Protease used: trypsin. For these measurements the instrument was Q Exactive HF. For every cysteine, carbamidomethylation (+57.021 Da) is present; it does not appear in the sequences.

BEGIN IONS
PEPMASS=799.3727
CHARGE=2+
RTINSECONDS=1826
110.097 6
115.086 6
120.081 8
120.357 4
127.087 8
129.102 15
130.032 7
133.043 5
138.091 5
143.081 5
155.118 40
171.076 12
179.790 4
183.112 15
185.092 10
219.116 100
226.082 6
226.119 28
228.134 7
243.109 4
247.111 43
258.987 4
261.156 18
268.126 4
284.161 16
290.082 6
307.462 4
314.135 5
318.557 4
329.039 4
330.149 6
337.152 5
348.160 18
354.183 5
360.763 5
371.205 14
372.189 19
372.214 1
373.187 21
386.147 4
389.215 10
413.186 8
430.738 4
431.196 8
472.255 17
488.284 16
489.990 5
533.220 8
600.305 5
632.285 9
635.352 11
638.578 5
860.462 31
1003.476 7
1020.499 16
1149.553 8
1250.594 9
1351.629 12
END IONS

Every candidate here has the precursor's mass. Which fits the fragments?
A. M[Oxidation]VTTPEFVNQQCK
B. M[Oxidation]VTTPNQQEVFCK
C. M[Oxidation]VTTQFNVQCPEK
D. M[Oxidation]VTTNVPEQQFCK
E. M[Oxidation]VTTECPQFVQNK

Candidate E. The matched b and y ions number 5 for A, 5 for B, 5 for C, 5 for D and 12 for E.

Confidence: very strong, 99%
Assigned peaks:
219.116	a2
247.111	b2
860.462	y7
226.119	internal PQ
373.187	internal PQF
372.189	y3-NH3
261.156	y2
348.160	b3
472.255	internal PQFV
488.284	y4
1020.499	y8
284.161	b3-CH4SO
183.112	b2-CH4SO
129.102	y1-H2O
371.205	y3-H2O
1351.629	y11
635.352	y5
389.215	y3
1250.594	y10
431.196	b4-H2O
120.081	imm F
533.220	internal CPQF
1149.553	y9
228.134	internal VQ
1003.476	y8-NH3
330.149	b3-H2O
290.082	internal EC
133.043	imm C(cam)
386.147	internal CPQ
430.738	y7 2+
243.109	internal QN